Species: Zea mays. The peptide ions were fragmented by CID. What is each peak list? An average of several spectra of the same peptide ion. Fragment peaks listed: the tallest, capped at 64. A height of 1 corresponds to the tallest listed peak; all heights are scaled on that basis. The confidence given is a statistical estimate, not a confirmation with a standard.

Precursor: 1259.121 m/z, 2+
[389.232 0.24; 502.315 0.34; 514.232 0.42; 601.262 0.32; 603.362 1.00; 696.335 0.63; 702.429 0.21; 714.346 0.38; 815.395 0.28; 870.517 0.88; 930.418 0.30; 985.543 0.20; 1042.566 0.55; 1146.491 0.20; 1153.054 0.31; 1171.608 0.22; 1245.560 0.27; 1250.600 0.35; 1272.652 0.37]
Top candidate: NVNWSITDSEVTEGDPAVTLELK
Probability correct: 99%
Modifications: none | Intensity explained: 96% | Residues whose order the peaks leave open: N1-W4, S9-E10, P16-A17, E21-K23
Fragment assignments: 389.232 (y3); 502.315 (y4); 514.232 (b4); 601.262 (b5); 603.362 (y5); 696.335 (b6-H2O); 702.429 (y6); 714.346 (b6); 815.395 (b7); 870.517 (y8); 930.418 (b8); 985.543 (y9); 1042.566 (y10); 1146.491 (b10); 1171.608 (y11); 1245.560 (b11); 1250.600 (parent-NH3++); 1272.652 (y12)